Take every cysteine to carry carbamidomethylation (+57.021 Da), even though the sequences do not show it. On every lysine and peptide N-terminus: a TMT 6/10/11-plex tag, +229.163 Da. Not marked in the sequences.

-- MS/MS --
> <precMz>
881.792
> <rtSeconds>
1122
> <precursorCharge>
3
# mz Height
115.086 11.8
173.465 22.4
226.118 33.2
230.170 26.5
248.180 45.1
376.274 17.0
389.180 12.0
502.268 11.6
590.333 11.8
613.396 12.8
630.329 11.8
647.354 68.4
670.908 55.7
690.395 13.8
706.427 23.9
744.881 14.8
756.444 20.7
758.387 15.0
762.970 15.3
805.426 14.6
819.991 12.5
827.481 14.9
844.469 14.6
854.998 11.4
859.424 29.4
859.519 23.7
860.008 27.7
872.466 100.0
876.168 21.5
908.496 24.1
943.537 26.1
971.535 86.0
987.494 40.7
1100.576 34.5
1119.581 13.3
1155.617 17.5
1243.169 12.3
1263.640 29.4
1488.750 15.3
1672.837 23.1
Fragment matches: 502.27 = y4; 630.33 = y5; 758.39 = y6; 987.49 = y8; 1100.58 = y9; 1263.64 = y10; 1488.75 = y12; 744.88 = y12 2+; 1672.84 = y14; 590.33 = b4; 647.35 = b5; 872.47 = b7; 971.54 = b8; 1155.62 = b10; 844.47 = a7; 943.54 = a8; 226.12 = internal PQ; 389.18 = internal PQY; 230.17 = whole tag
Top candidate: SVSSGPQVPSPQYLQTQQQQAR (prob. 99%)
Modifications: only the fixed ones; Monoisotopic mass: 2642.3615 Da; Intensity explained: 57%; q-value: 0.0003; Species: Chaetomium thermophilum; Observed mass: 2642.354 Da; Residues the ladder does not order: S1-S4, P6-Q7, P9-S10, P11-Q12, Q15-T16, Q19-R22

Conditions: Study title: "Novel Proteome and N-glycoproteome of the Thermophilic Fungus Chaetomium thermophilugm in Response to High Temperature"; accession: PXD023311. Sample: Thermochaetoides thermophila. Experimental condition: strain: CGMCC 3.17990; material: mycelium; medium: CCM medium; time: 3 days growth; temperature: 30, 50 and 55 °C mixed in one TMT set; fraction: 17. The digestion used trypsin. The mass spectrometer used was Q Exactive Plus, with HCD as the fragmentation method.